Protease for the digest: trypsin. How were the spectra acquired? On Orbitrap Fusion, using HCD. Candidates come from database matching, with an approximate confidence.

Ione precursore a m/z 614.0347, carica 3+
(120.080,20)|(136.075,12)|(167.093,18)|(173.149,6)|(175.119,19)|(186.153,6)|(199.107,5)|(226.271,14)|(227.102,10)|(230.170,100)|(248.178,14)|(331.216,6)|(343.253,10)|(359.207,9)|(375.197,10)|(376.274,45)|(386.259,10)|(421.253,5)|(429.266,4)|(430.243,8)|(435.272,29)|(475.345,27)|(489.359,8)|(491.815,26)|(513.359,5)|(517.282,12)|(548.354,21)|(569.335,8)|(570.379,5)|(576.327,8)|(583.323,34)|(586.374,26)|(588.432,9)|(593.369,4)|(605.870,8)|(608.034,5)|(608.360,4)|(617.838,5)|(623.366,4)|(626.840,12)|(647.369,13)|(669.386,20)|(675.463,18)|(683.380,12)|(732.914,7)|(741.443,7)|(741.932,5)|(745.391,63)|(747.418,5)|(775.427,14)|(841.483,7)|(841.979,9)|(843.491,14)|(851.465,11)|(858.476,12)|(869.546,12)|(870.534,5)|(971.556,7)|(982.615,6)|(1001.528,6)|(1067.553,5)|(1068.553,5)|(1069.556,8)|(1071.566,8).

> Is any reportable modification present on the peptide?
Yes. Reportable: a TMT 6/10/11-plex tag on the N-terminus, carbamidomethylation on H8 and a TMT 6/10/11-plex tag on K12.

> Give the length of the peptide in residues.
The peptide is 12 residues long.

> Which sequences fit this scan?
[TMT6plex]-EASIDILH[Carbamidomethyl]SIVK[TMT6plex], 90%

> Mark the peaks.
230.17 [whole tag], 331.22 [a1], 359.21 [b1], 376.27 [y1], 421.25 [int ILH[Carbamidomethyl]], 430.24 [b2], 435.27 [y5^2+], 475.35 [y2], 491.82 [y6^2+], 517.28 [b3], 548.35 [y7^2+], 583.32 [b8^2+], 588.43 [y3], 605.87 [y8^2+], 608.03 [parent-H2O^3+], 608.36 [parent-NH3^3+], 617.84 [b9-H2O^2+], 626.84 [b9^2+], 675.46 [y4], 683.38 [b10^2+], 732.91 [b11^2+], 741.44 [y11^2+], 745.39 [b5], 858.48 [b6], 869.55 [y5], 971.56 [b7], 982.62 [y6]

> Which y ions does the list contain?
y1, y2, y3, y4, y5, y6, y7, y8 and y11.

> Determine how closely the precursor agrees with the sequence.
The calculated value is m/z 614.0363, and the resulting error is -2.6 ppm.

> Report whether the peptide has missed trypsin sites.
No missed cleavages.

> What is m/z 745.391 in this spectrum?
m/z 745.391 corresponds to b5, i.e. the first 5 residues (EASID), charge 1+.